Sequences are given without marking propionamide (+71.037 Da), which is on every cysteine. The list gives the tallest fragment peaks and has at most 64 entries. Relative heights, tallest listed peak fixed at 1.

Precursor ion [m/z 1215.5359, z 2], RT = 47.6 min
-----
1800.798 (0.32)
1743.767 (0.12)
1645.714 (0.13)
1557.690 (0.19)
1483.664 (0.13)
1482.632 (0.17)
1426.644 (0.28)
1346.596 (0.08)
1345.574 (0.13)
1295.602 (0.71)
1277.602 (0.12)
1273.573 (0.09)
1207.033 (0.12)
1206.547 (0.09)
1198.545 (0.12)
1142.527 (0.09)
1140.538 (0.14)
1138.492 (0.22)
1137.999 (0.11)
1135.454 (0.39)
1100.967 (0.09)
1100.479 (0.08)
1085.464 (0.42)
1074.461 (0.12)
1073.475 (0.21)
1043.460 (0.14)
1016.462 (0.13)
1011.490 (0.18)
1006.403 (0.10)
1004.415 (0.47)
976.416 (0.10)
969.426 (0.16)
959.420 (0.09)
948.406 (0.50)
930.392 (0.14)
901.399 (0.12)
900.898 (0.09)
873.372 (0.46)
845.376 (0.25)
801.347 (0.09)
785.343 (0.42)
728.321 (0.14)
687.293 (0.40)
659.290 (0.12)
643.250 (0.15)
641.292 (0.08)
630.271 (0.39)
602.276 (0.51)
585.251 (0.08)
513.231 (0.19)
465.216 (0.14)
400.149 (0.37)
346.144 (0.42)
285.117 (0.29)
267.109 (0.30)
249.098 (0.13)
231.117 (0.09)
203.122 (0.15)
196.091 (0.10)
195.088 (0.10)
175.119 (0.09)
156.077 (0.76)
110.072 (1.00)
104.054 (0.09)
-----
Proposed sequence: MVDFHGWMMPLHYGSQIDEH
Estimated confidence: low, 50%
Alternatives: MVDFHGWMMPLHYGSQLDEH (low, 50%)
Fragment annotation, assuming the first:
mz,ion
156.077,y1
285.117,y2
400.149,y3
513.231,y4
641.292,y5
728.321,y6
785.343,y7
948.406,y8
1085.464,y9
1198.545,y10
1295.602,y11
1426.644,y12
1557.690,y13
1743.767,y14
1800.798,y15
900.898,y15^2+
969.426,y16^2+
1100.479,y18^2+
231.117,b2
346.144,b3
630.271,b5
687.293,b6
873.372,b7
1004.415,b8
1135.454,b9
1645.714,b13
959.420,b16^2+
1073.475,b18^2+
1137.999,b19^2+
267.109,y2-H2O
930.392,y8-H2O
1277.602,y11-H2O
203.122,a2
602.276,a5
845.376,a7
976.416,a8
195.088,int(HG)
104.054,imm(M)
110.072,imm(H)
901.399,y15^2+ isotope
1138.492,b19^2+ isotope

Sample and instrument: enzyme=trypsin. Spectrometer: Q Exactive.